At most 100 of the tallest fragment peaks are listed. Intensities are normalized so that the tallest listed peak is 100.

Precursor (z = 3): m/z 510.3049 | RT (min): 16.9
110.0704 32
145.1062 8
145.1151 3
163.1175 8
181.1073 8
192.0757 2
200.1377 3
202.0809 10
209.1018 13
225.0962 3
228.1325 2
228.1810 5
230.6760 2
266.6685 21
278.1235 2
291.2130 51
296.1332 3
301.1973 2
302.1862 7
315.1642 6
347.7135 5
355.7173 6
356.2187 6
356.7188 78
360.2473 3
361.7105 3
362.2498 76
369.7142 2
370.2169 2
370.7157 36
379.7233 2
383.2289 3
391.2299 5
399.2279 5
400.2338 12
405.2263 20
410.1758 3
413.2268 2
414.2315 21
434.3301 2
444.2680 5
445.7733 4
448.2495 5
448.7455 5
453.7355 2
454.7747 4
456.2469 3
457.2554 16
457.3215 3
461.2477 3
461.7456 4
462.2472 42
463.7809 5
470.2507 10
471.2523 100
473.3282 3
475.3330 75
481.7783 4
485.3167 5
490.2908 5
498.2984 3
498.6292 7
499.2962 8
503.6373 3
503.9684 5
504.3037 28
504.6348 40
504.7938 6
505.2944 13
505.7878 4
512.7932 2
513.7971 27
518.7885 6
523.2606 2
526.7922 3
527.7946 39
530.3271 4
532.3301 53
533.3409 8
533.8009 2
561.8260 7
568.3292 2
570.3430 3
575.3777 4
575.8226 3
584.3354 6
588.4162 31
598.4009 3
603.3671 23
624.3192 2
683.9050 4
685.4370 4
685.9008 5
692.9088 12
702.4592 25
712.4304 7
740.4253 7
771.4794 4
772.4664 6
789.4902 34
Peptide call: (+144.10)-K(+144.10)DAHSNLLAK(+144.10) [good]
Modifications: an iTRAQ 4-plex tag on the N-terminus, an iTRAQ 4-plex tag on K1 and an iTRAQ 4-plex tag on K10
Formula: C59[13C]9H117N18[15N]3O18
Theoretical neutral mass: 1527.9098 Da
Precursor error: -11.1 ppm
Explained intensity: 71%
Taxon: Homo sapiens
Observed mass: 1527.893 Da
Peak identities: 110.0704 is immonium H | 181.1073 is internal-AH-CO | 200.1377 is internal-NL-CO | 202.0809 is internal-SN | 209.1018 is internal-AH | 225.0962 is internal-HS | 228.1325 is internal-NL | 266.6685 is b2++ | 278.1235 is internal-AHS-H2O | 291.2130 is y1 | 296.1332 is internal-AHS | 302.1862 is b3++ | 315.1642 is internal-SNL | 361.7105 is b4-H2O++ | 362.2498 is y2 | 370.7157 is b4++ | 405.2263 is b5-H2O++ | 410.1758 is internal-AHSN | 414.2315 is b5++ | 454.7747 is y7-H2O++ | 457.3215 is y3-H2O | 462.2472 is b6-H2O++ | 463.7809 is y7++ | 471.2523 is b6++ | 475.3330 is y3 | 490.2908 is y8-H2O++ | 499.2962 is y8++ | 504.3037 is precursor-H2O+++ | 504.6348 is precursor-NH3+++ | 518.7885 is b7-H2O++ | 527.7946 is b7++ | 532.3301 is b2 | 575.3777 is a3 | 575.8226 is b8-NH3++ | 584.3354 is b8++ | 588.4162 is y4 | 603.3671 is b3 | 685.4370 is y5-NH3 | 702.4592 is y5 | 712.4304 is a4 | 740.4253 is b4 | 771.4794 is y6-H2O | 772.4664 is y6-NH3 | 789.4902 is y6

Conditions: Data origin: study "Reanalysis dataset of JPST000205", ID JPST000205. Sample: Homo sapiens. Sample details: strain: HCT116; material: cells; health: colorectal cancer; itraq mix: metastatic clone (116, 117) vs non-metastatic parent clone (114, 115). The proteins were cleaved with trypsin. MS used: LTQ Orbitrap Velos.